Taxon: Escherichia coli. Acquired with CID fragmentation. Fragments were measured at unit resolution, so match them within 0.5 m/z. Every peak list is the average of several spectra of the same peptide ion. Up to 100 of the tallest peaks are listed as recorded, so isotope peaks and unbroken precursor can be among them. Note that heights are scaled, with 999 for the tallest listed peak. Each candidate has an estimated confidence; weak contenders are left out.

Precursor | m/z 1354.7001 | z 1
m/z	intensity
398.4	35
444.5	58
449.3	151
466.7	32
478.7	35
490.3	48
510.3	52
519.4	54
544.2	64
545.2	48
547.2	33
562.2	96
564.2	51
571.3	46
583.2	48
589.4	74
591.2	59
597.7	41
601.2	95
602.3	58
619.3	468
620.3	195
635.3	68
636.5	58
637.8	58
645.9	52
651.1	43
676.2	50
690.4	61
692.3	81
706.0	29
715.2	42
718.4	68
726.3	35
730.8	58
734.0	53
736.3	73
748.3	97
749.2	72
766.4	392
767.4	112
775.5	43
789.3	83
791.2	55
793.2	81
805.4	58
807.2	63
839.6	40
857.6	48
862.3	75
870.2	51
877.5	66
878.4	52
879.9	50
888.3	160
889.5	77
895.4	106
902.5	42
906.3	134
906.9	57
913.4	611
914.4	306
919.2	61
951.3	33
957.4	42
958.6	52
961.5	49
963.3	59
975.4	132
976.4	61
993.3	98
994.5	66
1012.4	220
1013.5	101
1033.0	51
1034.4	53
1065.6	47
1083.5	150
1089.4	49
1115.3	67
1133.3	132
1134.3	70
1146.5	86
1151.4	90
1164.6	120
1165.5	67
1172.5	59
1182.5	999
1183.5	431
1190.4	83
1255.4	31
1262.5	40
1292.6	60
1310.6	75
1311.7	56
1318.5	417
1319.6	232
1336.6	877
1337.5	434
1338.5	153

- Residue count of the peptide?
  Number of residues: 14.

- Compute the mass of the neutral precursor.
  1353.693 Da, calculated as (m/z − 1.00728) × 1.

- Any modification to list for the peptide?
  No.

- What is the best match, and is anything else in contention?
  1. GDVAVFFGLSGTGK - 0.99

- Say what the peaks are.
  y5 at 449.3, y6 at 562.2, y7-18 at 601.2, y7 at 619.3, y7 13C at 620.3, y8-18 at 748.3, y8 at 766.4, y8 13C at 767.4, b8 at 793.2, b9-18 at 888.3, y9-18 at 895.4, b9 at 906.3, y9 at 913.4, y9 13C at 914.4, b10-18 at 975.4, b10-18 13C at 976.4, b10 at 993.3, y10 at 1012.4, y10 13C at 1013.5, y11 at 1083.5, b12-18 at 1133.3, b12-18 13C at 1134.3, b12 at 1151.4, y12-18 at 1164.6, y12-18 13C at 1165.5, y12 at 1182.5, y12 13C at 1183.5, b13-18 at 1190.4, p-18 at 1336.6

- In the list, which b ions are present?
  b8, b9, b10 and b12.

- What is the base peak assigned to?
  m/z 1182.5, ion y12, the last 12 residues (VAVFFGLSGTGK), charge 1+.

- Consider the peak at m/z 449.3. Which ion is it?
  The peak at m/z 449.3 belongs to y5, i.e. the last 5 residues (SGTGK), charge 1+.

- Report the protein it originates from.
  Phosphoenolpyruvate carboxykinase (ATP) (pckA, P22259), residues 241 to 254.